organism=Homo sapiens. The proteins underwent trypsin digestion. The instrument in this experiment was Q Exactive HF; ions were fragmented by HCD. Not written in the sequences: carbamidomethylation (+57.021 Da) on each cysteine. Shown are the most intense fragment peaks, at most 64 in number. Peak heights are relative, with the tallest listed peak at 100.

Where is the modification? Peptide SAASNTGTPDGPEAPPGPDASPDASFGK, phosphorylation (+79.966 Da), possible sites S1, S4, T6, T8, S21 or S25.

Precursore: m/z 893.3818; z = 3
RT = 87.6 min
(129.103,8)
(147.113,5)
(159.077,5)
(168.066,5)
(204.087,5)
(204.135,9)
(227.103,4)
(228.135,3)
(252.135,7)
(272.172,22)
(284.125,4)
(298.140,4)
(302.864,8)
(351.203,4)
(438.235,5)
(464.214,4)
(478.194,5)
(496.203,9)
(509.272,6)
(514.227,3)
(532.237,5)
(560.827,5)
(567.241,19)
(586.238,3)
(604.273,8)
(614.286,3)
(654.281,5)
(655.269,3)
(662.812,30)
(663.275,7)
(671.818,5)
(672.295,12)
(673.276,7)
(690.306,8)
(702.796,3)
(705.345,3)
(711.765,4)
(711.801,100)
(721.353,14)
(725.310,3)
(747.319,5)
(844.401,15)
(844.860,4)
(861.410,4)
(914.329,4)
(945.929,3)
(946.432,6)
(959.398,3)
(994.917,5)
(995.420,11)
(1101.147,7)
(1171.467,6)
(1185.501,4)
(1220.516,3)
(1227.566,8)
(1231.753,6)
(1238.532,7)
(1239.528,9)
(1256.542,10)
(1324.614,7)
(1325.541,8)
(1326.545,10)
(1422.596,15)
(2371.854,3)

The position is S21, as in SAASNTGTPDGPEAPPGPDAS[Phospho]PDASFGK. What is seen for y4 at 438.235, y5 at 509.272 and y7 at 721.353 fits S21 and does not fit S25. A fit to y14++ at 711.801, b14 at 1256.542 and y14 at 1422.596 is obtained with S21 and not with T8. The ion evidence from y14++ at 711.801, b14 at 1256.542 and y14 at 1422.596 matches a modified S21 and not a modification on T6.

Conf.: 99%
Labelled peaks:
711.801: y14++
662.812: y14-H3PO4++
567.241: PDGPEA internal
1422.596: y14
721.353: y7
672.295: b8-H2O
995.420: y20++ isotope
1326.545: y13 isotope
1256.542: b14
496.203: PDGPE internal
1239.528: b14-H2O isotope
204.135: y2
129.103: y1-H2O
1325.541: y13
690.306: b8
1227.566: y13-H3PO4
673.276: b8-NH3
1238.532: b14-H2O
663.275: y13++
1324.614: y14-H3PO4
252.135: PPG internal
509.272: y5
946.432: y20-H3PO4++ isotope
1171.467: y11
147.113: y1
994.917: y20++
159.077: b2
532.237: b6
747.319: y15++
438.235: y4
298.140: PEA internal
351.203: y3
464.214: PPGPD internal
284.125: GPE internal
227.103: PE internal
861.410: y9-H3PO4
1185.501: b13
514.227: b6-H2O
959.398: b11
702.796: y14-H2O++
945.929: y20-H3PO4++
586.238: y11++
614.286: y13-H3PO4++